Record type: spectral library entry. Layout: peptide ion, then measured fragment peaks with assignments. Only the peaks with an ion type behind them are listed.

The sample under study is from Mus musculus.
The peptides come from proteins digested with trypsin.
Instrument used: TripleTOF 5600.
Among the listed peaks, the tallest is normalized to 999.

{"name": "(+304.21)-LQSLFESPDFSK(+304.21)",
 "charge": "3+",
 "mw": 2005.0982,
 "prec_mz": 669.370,
 "MZ": [300.118,418.293,451.316,538.352,546.345,615.377,633.382,685.406,746.465,800.444,893.542,897.499,1022.565,1109.628],
 "rel_int": [140,799,999,303,287,438,511,309,500,145,220,369,191,146],
 "label": ["int(SPD)","b1","y1","y2","b2","b3-H2O","b3","y3","b4","y4","b5","y5","b6","b7"]}
Estimated confidence: almost certain, 99%